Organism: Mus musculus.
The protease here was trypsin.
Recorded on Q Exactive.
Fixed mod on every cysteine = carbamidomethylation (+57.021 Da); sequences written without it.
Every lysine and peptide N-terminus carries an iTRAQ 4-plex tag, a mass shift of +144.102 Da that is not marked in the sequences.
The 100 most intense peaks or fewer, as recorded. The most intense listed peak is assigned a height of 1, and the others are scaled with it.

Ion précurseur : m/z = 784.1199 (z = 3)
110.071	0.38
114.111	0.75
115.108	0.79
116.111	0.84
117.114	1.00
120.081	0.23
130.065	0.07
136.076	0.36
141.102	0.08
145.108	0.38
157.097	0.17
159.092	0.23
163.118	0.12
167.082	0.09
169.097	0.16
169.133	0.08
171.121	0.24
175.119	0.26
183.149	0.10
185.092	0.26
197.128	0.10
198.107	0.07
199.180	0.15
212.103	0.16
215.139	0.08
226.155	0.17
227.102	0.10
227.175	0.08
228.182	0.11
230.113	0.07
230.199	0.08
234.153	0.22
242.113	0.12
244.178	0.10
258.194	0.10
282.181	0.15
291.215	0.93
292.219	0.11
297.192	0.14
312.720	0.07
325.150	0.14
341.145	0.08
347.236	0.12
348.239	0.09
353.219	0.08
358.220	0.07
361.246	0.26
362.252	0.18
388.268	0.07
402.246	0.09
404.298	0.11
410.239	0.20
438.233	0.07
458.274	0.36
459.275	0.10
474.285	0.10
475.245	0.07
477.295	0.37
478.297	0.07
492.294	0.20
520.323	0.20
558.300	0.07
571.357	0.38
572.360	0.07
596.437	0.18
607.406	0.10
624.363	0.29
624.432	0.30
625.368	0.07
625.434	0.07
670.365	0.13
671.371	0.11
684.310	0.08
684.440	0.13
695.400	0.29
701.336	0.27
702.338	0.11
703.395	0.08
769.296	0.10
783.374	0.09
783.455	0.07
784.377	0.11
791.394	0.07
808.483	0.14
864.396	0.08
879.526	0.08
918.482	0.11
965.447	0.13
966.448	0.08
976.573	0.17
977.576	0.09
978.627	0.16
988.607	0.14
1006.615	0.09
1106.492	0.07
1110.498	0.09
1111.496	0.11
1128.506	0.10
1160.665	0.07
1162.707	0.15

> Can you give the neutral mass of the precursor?
2349.338 Da, where the mass equals 3 times (m/z − 1.00728).

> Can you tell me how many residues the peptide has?
The peptide is 19 residues long.

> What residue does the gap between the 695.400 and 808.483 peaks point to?
The residue matching the gap of 113.083 is leucine or isoleucine (L/I), residue mass 113.084.

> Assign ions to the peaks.
m/z 114.111: reporter
m/z 115.108: reporter
m/z 116.111: reporter
m/z 117.114: reporter
m/z 120.081: imm F
m/z 145.108: tag ion
m/z 159.092: imm W
m/z 282.181: internal PAL
m/z 291.215: y1
m/z 292.219: y1 M+1
m/z 312.720: b4²⁺
m/z 353.219: internal PALA
m/z 361.246: b5²⁺
m/z 477.295: y2
m/z 478.297: y2 M+1
m/z 596.437: a4
m/z 607.406: b4-NH3
m/z 624.363: y3
m/z 624.432: b4
m/z 625.368: y3 M+1
m/z 625.434: b4 M+1
m/z 695.400: y4
m/z 808.483: y5
m/z 879.526: y6
m/z 976.573: y7
m/z 977.576: y7 M+1
m/z 978.627: a8
m/z 988.607: b8-H2O
m/z 1006.615: b8
m/z 1160.665: y9

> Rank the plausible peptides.
RPILPPTSPSPSPALAFWK
Assignment confidence: near certain, 99%